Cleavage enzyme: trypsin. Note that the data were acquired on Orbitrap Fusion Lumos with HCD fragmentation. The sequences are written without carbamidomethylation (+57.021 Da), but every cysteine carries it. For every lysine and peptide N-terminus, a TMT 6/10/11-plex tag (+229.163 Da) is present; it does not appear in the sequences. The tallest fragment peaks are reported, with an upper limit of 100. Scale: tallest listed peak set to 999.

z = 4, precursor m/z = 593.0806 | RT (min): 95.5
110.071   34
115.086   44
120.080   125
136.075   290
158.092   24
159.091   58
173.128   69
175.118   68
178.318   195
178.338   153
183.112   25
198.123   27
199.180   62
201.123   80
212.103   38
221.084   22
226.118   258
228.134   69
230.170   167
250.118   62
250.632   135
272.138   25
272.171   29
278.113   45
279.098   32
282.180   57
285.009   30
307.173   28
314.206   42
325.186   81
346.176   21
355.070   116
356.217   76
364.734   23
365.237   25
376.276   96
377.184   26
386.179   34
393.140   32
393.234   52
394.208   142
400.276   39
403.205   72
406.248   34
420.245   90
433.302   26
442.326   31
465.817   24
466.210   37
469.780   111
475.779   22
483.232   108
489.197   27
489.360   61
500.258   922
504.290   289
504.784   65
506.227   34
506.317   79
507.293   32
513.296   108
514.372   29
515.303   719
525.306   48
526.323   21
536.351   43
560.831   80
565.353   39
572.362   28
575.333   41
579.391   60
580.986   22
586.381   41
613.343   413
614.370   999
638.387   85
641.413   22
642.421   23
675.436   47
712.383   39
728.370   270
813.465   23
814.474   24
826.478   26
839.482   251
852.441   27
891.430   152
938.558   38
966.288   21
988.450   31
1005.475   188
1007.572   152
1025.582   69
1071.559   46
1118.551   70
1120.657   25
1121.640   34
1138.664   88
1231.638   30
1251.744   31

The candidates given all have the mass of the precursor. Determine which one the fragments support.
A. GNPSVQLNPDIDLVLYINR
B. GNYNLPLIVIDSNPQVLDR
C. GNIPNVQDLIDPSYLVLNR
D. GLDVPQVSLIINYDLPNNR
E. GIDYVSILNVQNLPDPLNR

Answer: D (GLDVPQVSLIINYDLPNNR). b and y ions matched in the spectrum: 1 for A, 1 for B, 1 for C, 19 for D and 3 for E.

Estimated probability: 0.99
Identified fragments: 175.118 -> y1; 403.205 -> y3; 500.258 -> y4; 250.632 -> y4^2; 613.343 -> y5; 307.173 -> y5^2; 728.370 -> y6; 891.430 -> y7; 1005.475 -> y8; 1118.551 -> y9; 1231.638 -> y10; 400.276 -> b2; 515.303 -> b3; 614.370 -> b4; 839.482 -> b6; 938.558 -> b7; 1025.582 -> b8; 1138.664 -> b9; 1251.744 -> b10; 158.092 -> y1-NH3; 272.138 -> y2-NH3; 386.179 -> y3-NH3; 483.232 -> y4-NH3; 988.450 -> y8-NH3; 1007.572 -> b8-H2O; 1120.657 -> b9-H2O; 1121.640 -> b9-NH3; 173.128 -> int SL-CO; 183.112 -> int SL-H2O; 198.123 -> int PQ-CO; 201.123 -> int SL; 212.103 -> int PN; 226.118 -> int PQ; 228.134 -> int QV; 250.118 -> int NY-CO; 278.113 -> int NY; 279.098 -> int YD; 314.206 -> int SLI; 325.186 -> int VPQ; 393.140 -> int NYD; 506.227 -> int INYD; 525.306 -> int PQVSL; 638.387 -> int PQVSLI; 136.075 -> Y immonium; 230.170 -> intact tag